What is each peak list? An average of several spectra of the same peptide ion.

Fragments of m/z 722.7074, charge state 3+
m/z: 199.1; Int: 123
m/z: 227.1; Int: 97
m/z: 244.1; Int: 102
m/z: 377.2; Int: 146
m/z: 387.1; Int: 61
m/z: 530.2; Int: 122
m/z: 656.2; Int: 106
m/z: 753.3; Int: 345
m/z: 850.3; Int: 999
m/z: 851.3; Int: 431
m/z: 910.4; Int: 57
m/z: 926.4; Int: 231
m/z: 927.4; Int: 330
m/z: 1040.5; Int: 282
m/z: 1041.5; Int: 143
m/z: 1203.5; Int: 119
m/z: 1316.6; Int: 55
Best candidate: KDGVQLTANLYLPPGYDSSK
Confidence in the match: 0.90
Modifications: none; Elemental formula: C97H152N24O32; Residues the ladder does not order: K1-D2, G3-N9, G15-K20
Interpreted peaks: {"656.2": "y(6)", "753.3": "y(7)", "377.2": "y(7)^2", "850.3": "y(8)", "244.1": "b(2)", "927.4": "b(9)", "1040.5": "b(10)", "1203.5": "b(11)", "1316.6": "b(12)", "227.1": "b(2)-NH3", "910.4": "b(9)-NH3", "851.3": "y(8)+i", "1041.5": "b(10)+i"}

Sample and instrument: Sample origin: Zea mays. Ions fragmented via HCD. MS2 resolution: low (0.5 m/z tolerance).